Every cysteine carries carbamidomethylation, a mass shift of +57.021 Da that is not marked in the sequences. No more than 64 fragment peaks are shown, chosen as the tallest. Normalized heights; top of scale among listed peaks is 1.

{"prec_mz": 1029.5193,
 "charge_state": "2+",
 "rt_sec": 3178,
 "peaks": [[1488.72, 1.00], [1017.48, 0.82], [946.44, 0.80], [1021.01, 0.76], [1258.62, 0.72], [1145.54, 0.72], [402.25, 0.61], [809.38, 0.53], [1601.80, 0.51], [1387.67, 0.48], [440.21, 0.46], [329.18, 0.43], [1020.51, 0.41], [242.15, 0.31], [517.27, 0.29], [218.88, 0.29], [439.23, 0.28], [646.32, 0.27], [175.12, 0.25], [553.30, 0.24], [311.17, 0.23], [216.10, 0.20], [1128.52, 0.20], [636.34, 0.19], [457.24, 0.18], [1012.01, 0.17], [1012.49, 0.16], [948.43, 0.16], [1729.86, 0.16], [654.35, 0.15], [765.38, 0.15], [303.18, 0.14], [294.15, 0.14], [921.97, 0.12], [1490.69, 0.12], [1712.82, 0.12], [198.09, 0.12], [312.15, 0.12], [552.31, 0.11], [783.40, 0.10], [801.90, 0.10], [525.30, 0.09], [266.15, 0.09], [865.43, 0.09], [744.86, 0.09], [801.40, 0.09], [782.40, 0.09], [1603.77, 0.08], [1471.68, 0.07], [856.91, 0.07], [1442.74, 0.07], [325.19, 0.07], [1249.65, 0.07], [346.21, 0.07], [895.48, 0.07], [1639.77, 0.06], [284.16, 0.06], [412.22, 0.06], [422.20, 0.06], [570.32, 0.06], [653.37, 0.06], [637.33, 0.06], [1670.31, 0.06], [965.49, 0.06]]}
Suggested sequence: QSLQLTELQAHYEDVQR (prob. 0.99)
Monoisotopic mass: 2057.0178 Da
Explained intensity: 85%
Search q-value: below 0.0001
Protein's organism: Drosophila melanogaster
Order not shown by the fragments: none
Fragment annotation:
* 175.12 = y1
* 303.18 = y2
* 402.25 = y3
* 517.27 = y4
* 646.32 = y5
* 809.38 = y6
* 946.44 = y7
* 1017.48 = y8
* 1145.54 = y9
* 1258.62 = y10
* 1387.67 = y11
* 1488.72 = y12
* 744.86 = y12(2+)
* 1601.80 = y13
* 801.40 = y13(2+)
* 1729.86 = y14
* 865.43 = y14(2+)
* 921.97 = y15(2+)
* 965.49 = y16(2+)
* 216.10 = b2
* 329.18 = b3
* 457.24 = b4
* 570.32 = b5
* 1249.65 = b11
* 1128.52 = y9-17
* 1471.68 = y12-17
* 1712.82 = y14-17
* 856.91 = y14-17(2+)
* 198.09 = b2-18
* 311.17 = b3-18
* 312.15 = b3-17
* 439.23 = b4-18
* 440.21 = b4-17
* 552.31 = b5-18
* 553.30 = b5-17
* 654.35 = b6-17
* 782.40 = b7-18
* 783.40 = b7-17
* 895.48 = b8-18
* 1639.77 = b14-17
* 1020.51 = precursor-18(2+)
* 1021.01 = precursor-17(2+)
* 242.15 = int LQ
* 801.90 = y13(2+) M+1

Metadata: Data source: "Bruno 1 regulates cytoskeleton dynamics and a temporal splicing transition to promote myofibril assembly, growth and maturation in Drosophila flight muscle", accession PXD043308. The sample was taken from Drosophila melanogaster. Recorded for this sample: material: flight muscle. Digested with trypsin. Measured on Q Exactive HF (HCD).